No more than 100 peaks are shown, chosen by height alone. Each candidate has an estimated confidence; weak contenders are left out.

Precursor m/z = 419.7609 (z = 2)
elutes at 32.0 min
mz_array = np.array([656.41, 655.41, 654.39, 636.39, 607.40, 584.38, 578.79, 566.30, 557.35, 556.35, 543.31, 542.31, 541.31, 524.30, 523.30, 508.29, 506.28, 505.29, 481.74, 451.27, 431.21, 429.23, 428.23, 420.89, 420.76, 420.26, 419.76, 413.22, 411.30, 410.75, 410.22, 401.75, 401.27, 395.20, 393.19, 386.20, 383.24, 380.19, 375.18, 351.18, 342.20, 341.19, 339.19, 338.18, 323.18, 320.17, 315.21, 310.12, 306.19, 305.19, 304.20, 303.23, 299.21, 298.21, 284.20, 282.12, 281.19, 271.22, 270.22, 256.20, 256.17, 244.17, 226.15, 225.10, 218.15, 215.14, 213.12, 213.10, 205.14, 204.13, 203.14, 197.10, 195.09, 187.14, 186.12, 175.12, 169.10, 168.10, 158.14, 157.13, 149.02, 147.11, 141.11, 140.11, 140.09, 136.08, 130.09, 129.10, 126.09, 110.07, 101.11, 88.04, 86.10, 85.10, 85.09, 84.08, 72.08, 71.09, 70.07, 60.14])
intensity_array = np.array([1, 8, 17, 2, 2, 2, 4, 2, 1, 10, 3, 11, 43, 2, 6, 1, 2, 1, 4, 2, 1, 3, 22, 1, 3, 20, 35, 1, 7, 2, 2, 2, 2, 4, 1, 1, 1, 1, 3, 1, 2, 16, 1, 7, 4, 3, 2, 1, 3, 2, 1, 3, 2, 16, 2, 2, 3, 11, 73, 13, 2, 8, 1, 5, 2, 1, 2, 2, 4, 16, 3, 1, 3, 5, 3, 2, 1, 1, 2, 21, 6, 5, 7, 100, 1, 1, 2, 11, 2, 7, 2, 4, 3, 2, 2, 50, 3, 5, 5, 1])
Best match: IAIISHGK
Confidence: 0.99
Modified residues: none; Formula: C38H67N11O10; Monoisotopic mass: 837.5072 Da; Error: +0.0 ppm; Bond coverage: 6 of 7; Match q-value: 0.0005; Residues whose order the peaks leave open: I1-A2
Identified fragments: [(84.08, "Imm-K-NH3"), (85.09, "Imm-K-NH3 M+1"), (86.10, "Imm-L/I"), (101.11, "Imm-K"), (110.07, "Imm-H"), (129.10, "y1-H2O+"), (130.09, "y1-NH3+"), (147.11, "y1+"), (157.13, "a2+"), (158.14, "a2+ M+1"), (186.12, "y2-H2O+"), (195.09, "int. HG"), (197.10, "int. SH-CO"), (204.13, "y2+"), (225.10, "int. SH"), (270.22, "a3+"), (271.22, "a3+ M+1"), (282.12, "int. SHG"), (298.21, "b3+"), (299.21, "b3+ M+1"), (320.17, "int. ISH-H2O"), (323.18, "y3-H2O+"), (338.18, "int. ISH"), (339.19, "int. ISH M+1"), (341.19, "y3+"), (342.20, "y3+ M+1"), (395.20, "int. ISHG"), (410.22, "y4-H2O+"), (410.75, "parent-H2O++"), (411.30, "b4+"), (419.76, "parent++"), (420.26, "parent++ M+1"), (420.76, "parent++ M+2"), (428.23, "y4+"), (429.23, "y4+ M+1"), (451.27, "int. IISH"), (523.30, "y5-H2O+"), (524.30, "y5-H2O+ M+1"), (541.31, "y5+"), (542.31, "y5+ M+1"), (543.31, "y5+ M+2"), (636.39, "y6-H2O+"), (654.39, "y6+")]

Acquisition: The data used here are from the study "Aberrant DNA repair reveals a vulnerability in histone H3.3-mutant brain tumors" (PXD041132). Sample organism: Homo sapiens. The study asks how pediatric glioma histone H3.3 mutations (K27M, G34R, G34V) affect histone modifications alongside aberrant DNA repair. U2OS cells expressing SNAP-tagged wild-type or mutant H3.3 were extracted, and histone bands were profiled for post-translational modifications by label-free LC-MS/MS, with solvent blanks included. Digestion: trypsin. The fragmentation method was HCD, and the measurements were made on Q Exactive HF.